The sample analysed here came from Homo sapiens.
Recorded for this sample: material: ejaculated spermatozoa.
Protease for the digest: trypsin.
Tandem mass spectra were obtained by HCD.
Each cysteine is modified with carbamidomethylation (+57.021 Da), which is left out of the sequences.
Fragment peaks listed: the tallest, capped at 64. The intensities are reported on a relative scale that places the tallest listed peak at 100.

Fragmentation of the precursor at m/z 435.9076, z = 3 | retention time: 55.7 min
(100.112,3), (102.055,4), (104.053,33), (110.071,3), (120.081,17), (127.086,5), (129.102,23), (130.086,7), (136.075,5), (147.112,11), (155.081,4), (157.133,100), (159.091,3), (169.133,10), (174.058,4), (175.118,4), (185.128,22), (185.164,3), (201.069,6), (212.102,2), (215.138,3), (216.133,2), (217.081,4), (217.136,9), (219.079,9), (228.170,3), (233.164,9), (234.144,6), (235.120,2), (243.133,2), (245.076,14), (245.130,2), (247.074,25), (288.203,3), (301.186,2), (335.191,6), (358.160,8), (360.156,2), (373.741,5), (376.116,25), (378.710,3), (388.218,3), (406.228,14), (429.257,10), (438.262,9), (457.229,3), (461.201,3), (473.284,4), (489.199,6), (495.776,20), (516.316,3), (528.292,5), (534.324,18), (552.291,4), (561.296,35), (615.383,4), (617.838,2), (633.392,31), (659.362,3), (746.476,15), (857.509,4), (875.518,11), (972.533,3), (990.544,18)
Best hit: ALMDEIVKATSK 99%
Modified residues: none
Formula: C56H100N14O19S
Calculated monoisotopic mass: 1304.7010 Da
Explained intensity: 84%
Organism: Homo sapiens
Measured neutral mass: 1304.701 Da
Stretches of unproven order: none
Identified fragments:
- a2, 157.133
- y10²⁺, 561.296
- imm M, 104.053
- y6, 633.392
- internal MD, 247.074
- internal MDE, 376.116
- y1-H2O, 129.102
- b2, 185.128
- y9²⁺, 495.776
- y5, 534.324
- y9, 990.544
- y7, 746.476
- internal DE, 245.076
- y4, 406.228
- y8, 875.518
- y1, 147.112
- y8-H2O²⁺, 429.257
- y8²⁺, 438.262
- internal LM-CO, 217.136
- internal MD-CO, 219.079
- internal DEI, 358.160
- y1-NH3, 130.086
- y2, 234.144
- y3, 335.191
- internal LMDE, 489.199
- y7²⁺, 373.741
- y10-H2O²⁺, 552.291
- y6-H2O, 615.383
- internal DE-CO, 217.081
- imm E, 102.055
- y8-H2O, 857.509
- internal VK, 228.170
- internal EI-CO, 215.138
- y4-H2O, 388.218
- internal DEIV, 457.229
- y9-H2O, 972.533
- y5-H2O, 516.316
- internal LM, 245.130
- y11²⁺, 617.838
- y2-H2O, 216.133
- internal KAT, 301.186
- internal EI, 243.133
- internal LMD, 360.156